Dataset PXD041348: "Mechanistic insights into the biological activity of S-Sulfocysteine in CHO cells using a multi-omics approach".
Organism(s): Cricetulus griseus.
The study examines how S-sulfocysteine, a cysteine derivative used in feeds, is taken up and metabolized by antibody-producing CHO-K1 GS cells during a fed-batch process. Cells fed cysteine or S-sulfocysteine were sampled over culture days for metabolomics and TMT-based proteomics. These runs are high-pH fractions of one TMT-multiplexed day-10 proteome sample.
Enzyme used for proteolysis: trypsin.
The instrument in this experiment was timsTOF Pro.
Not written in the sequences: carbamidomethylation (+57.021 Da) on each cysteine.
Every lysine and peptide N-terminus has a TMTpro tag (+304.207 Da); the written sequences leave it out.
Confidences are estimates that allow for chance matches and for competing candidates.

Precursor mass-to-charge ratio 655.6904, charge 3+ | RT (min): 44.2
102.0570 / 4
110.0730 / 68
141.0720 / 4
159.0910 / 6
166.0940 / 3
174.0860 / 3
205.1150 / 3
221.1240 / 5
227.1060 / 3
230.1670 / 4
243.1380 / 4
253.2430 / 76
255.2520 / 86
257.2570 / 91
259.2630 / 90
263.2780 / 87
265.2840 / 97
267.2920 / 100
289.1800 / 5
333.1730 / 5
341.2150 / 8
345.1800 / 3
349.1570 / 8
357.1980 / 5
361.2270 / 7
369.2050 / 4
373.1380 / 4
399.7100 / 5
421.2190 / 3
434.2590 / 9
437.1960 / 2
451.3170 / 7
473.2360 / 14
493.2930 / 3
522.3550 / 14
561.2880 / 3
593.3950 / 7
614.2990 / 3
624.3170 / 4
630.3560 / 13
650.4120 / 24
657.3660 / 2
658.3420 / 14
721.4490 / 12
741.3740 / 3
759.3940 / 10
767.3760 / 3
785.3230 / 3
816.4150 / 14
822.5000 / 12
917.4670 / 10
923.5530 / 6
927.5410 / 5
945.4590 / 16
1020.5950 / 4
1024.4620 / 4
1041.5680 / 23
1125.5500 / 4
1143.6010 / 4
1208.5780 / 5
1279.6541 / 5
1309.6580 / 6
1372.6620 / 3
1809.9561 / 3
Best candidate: ESHTGEPTTAGAAK, probability 99%
PTMs: only the fixed ones | Chemical formula: C71[13C]14H139N19[15N]4O29 | Intensity explained: 26% | Bond coverage: 12 of 13 | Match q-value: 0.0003 | Residues whose order the peaks leave open: S2-H3
Assignments:
imm H: 110.0730
y5^2+: 361.2270
b5-H2O^2+: 399.7100
b1: 434.2590
y1: 451.3170
b6^2+: 473.2360
a2: 493.2930
y2: 522.3550
y3: 593.3950
a3: 630.3560
y4: 650.4120
b3: 658.3420
y5: 721.4490
b4-H2O: 741.3740
b4: 759.3940
b5: 816.4150
y6: 822.5000
a6: 917.4670
y7: 923.5530
b6: 945.4590
y8: 1020.5950
b8-H2O: 1125.5500
b11: 1372.6620